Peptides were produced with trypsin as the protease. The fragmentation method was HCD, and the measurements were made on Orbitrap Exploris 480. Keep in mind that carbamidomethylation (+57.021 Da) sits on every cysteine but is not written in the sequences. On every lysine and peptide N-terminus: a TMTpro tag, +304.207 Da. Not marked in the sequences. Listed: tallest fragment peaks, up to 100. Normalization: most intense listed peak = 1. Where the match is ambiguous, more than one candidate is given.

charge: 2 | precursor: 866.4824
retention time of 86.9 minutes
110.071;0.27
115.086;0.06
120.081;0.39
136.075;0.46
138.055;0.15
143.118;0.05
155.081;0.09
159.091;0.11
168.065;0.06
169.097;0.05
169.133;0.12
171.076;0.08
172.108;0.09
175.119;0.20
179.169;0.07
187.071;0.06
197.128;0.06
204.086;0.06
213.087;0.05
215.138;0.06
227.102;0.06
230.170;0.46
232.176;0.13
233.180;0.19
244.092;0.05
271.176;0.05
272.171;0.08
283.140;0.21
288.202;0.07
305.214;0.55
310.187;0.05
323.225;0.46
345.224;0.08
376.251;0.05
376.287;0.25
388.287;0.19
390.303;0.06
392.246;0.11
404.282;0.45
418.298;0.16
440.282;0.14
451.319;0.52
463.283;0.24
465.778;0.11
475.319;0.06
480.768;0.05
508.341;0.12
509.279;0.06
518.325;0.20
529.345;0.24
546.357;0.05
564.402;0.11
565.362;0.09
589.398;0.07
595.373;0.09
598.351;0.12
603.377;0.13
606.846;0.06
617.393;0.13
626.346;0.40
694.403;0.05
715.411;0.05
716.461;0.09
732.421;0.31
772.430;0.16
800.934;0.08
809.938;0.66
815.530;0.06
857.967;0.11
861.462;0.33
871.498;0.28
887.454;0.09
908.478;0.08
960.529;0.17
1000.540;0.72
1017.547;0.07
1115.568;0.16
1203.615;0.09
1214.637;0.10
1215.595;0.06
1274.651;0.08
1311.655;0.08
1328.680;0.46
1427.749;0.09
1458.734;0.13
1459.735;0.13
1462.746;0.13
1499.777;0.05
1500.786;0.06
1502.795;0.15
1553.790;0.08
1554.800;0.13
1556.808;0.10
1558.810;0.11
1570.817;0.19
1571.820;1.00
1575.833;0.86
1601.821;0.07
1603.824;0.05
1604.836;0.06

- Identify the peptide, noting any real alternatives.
  VNVDEVGGEALGRL, 99%

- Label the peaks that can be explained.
  244.09 = internal GGE | 271.18 = y2-NH3 | 288.20 = y2 | 305.21 = whole tag | 345.22 = y3 | 376.29 = a1 | 404.28 = b1 | 518.33 = b2 | 529.35 = y5 | 589.40 = a3 | 617.39 = b3 | 715.41 = y7 | 732.42 = b4 | 772.43 = y8 | 800.93 = b13²⁺ | 857.97 = parent-NH3²⁺ | 861.46 = b5 | 871.50 = y9 | 960.53 = b6 | 1000.54 = y10 | 1017.55 = b7 | 1115.57 = y11 | 1203.62 = b9 | 1214.64 = y12 | 1274.65 = b10 | 1311.66 = y13-NH3 | 1328.68 = y13

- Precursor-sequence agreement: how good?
  By calculation the m/z is 866.4817, which means an error of +0.9 ppm.

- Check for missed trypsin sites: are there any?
  1, on the C-terminal side of R13.

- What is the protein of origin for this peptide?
  Hemoglobin subunit beta (HBB, P68871), residues 19 to 32.

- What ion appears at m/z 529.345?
  The peak at m/z 529.345 belongs to y5, i.e. the last 5 residues (ALGRL), charge 1+.